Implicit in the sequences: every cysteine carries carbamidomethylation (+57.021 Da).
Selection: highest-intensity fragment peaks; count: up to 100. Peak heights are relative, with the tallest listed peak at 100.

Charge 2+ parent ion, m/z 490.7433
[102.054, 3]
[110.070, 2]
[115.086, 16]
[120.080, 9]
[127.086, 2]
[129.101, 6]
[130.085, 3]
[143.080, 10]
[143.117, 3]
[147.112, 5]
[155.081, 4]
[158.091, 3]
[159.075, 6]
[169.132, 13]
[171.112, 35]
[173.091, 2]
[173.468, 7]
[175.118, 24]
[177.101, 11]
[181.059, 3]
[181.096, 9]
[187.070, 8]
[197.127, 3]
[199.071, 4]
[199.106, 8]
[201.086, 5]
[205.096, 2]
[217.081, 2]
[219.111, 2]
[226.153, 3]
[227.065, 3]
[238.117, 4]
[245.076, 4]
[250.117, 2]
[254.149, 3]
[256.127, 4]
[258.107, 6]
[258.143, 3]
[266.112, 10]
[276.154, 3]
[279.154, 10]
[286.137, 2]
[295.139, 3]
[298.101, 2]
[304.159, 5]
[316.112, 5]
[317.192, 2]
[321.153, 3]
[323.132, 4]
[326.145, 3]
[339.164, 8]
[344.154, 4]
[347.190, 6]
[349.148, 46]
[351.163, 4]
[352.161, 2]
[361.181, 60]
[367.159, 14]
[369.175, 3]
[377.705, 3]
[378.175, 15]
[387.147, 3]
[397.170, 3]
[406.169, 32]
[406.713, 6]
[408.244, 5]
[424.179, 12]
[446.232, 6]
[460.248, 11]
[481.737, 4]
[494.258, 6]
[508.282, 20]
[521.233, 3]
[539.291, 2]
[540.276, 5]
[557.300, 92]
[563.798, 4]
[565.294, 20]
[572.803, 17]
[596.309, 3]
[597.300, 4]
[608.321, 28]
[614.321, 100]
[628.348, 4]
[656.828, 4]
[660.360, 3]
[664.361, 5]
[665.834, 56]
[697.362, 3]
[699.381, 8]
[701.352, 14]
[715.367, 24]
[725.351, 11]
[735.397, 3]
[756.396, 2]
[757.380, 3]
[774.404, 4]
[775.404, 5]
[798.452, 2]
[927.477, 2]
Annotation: 175.118 -> y1, 304.159 -> y2, 361.181 -> y3, 460.248 -> y4, 557.300 -> y5, 279.154 -> y5(2+), 614.321 -> y6, 715.367 -> y7, 406.713 -> y8(2+), 266.112 -> b3, 367.159 -> b4, 424.179 -> b5, 521.233 -> b6, 158.091 -> y1-NH3, 344.154 -> y3-NH3, 539.291 -> y5-H2O, 540.276 -> y5-NH3, 596.309 -> y6-H2O, 597.300 -> y6-NH3, 697.362 -> y7-H2O, 349.148 -> b4-H2O, 406.169 -> b5-H2O, 238.117 -> a3, 339.164 -> a4, 481.737 -> parent-H2O(2+), 127.086 -> internal-GP-CO, 155.081 -> internal-GP, 159.075 -> internal-TG, 169.132 -> internal-PV-CO, 171.112 -> internal-PT-CO, 181.096 -> internal-PT-H2O, 187.070 -> internal-GE, 197.127 -> internal-PV, 199.106 -> internal-PT, 254.149 -> internal-GPV, 256.127 -> internal-GPT, 286.137 -> internal-VGE, 102.054 -> immonium E
Sequences that fit:
* [Gln->pyro-Glu]-QGPTGPVGER	99%
Modifications: cyclisation to pyroglutamate on the N-terminus; Elemental formula: C41H65N13O15; Explained intensity: 59%; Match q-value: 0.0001; Order not fixed by the main ion series: Q1-G2

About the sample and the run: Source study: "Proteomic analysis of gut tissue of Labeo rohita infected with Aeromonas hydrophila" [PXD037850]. Organism(s): Labeo rohita. The sample: material: intestine tissue; treatment: vehicle (PBS injection); time: 48 hours post infection. Proteolysis: trypsin. The measurements used Orbitrap Fusion as the mass spectrometer and HCD for fragmentation.